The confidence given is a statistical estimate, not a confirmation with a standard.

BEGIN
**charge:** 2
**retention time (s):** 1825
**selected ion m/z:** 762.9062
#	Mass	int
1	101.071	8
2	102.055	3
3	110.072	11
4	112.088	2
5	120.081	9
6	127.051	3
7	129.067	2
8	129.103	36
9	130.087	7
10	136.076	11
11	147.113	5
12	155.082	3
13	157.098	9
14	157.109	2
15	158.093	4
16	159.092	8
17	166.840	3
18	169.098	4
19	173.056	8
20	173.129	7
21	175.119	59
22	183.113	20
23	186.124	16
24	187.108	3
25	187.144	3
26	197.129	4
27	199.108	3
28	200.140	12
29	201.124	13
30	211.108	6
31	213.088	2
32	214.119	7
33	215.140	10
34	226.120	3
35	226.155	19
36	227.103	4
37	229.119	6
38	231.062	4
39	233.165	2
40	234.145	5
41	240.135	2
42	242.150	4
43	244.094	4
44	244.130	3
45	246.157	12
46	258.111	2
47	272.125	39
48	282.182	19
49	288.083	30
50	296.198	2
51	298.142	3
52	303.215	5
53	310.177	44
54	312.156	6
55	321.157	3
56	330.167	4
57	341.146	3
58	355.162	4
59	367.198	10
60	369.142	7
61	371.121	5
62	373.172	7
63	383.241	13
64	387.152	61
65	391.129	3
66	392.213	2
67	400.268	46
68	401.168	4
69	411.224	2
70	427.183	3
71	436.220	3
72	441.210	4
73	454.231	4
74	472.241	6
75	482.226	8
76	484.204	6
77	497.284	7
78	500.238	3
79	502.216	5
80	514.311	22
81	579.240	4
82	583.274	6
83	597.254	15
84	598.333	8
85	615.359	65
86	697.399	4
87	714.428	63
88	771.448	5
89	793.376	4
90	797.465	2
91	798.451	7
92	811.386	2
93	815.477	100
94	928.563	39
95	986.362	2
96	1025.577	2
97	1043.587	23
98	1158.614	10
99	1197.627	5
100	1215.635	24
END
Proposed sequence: (pyro)-QVVGDDLTVTNPKR (0.99)
Mods: cyclisation to pyroglutamate on the N-terminus
Calculated monoisotopic mass: 1523.7944 Da
Precursor mass error: +2.3 ppm
Cleavages seen: 12 of 13
Species: Homo sapiens
Neutral mass: 1523.798 Da
Order not fixed by the main ion series: Q1-V2
Fragment annotation: 101.07 imm(Q), 112.09 imm(R-NH3), 129.10 int. VG-CO, 157.10 int. VG, 157.11 y1-H2O, 158.09 y1-NH3, 173.06 int. GD, 173.13 int. TV-CO, 175.12 y1, 183.11 a2, 187.14 int. LT-CO, 197.13 int. LT-H2O, 201.12 int. TV, 211.11 b2, 215.14 int. LT, 226.16 int. PK, 229.12 int. DL, 231.06 int. DD, 272.13 int. VGD, 282.18 a3, 288.08 int. GDD, 303.22 y2, 310.18 b3, 312.16 int. DLT-H2O, 330.17 int. DLT, 367.20 b4, 383.24 y3-NH3, 387.15 int. VGDD, 400.27 y3, 401.17 int. GDDL, 454.23 a5, 482.23 b5, 497.28 y4-NH3, 514.31 y4, 579.24 b6-H2O, 597.25 b6, 598.33 y5-NH3, 615.36 y5, 697.40 y6-NH3, 714.43 y6, 793.38 b8-H2O, 797.47 y7-H2O, 798.45 y7-NH3, 811.39 b8, 815.48 y7, 928.56 y8, 1025.58 y9-H2O, 1043.59 y9, 1158.61 y10, 1197.63 y11-H2O, 1215.64 y11

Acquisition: Taxonomy: Homo sapiens. Sample details: clinical group: histologically normal; time: adult; material: B cells; extract: basic reversed-phase peptide fractionation; method: basic reversed-phase fractionation, LTQ Orbitrap Velos; fraction: 20. Peptides were fragmented with HCD.